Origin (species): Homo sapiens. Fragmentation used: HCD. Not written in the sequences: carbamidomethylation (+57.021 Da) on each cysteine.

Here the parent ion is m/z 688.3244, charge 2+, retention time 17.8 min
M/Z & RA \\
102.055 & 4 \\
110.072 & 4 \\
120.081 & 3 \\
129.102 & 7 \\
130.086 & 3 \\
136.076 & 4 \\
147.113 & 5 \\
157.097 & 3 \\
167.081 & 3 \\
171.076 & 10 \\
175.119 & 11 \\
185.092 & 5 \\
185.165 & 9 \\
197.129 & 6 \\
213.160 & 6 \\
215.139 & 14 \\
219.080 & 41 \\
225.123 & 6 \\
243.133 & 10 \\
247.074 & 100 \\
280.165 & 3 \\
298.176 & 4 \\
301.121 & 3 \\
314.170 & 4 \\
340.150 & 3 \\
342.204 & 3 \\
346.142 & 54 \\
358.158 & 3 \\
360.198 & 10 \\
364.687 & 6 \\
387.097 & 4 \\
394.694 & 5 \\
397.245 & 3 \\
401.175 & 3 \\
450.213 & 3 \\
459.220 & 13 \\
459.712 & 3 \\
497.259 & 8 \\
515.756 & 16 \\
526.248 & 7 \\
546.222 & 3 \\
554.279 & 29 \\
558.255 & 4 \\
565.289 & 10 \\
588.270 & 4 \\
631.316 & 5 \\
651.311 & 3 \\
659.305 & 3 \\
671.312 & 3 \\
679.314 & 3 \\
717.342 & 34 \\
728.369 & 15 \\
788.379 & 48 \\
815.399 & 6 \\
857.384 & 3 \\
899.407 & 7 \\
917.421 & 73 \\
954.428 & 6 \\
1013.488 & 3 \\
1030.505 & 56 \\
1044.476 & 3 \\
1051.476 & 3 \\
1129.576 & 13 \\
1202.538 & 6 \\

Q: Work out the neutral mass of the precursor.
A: Result 1374.634 Da; calc: (m/z − 1.00728) × 2.

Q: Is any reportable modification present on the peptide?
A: No modifications to list.

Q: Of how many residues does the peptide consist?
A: The peptide has 12 residues.

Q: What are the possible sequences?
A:
- DMVIEAYGHGQR 99%

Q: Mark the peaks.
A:
imm E	102.06
imm H	110.07
imm Y	136.08
y(1)	175.12
int VI-28	185.17
int VI	213.16
int IE-28	215.14
a(2)	219.08
int IE-18	225.12
int IE	243.13
b(2)	247.07
int IEA	314.17
int VIE	342.20
b(3)	346.14
y(3)	360.20
y(7)(2+)	394.69
y(8)-18(2+)	450.21
y(4)	497.26
y(9)(2+)	515.76
y(5)	554.28
y(10)(2+)	565.29
b(5)	588.27
b(6)	659.31
parent-18(2+)	679.31
y(6)	717.34
y(7)	788.38
y(8)-18	899.41
y(8)	917.42
y(9)-17	1013.49
y(9)	1030.51
y(10)	1129.58

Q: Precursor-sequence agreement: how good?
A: The calculated m/z is 688.3248, so the error is -0.6 ppm.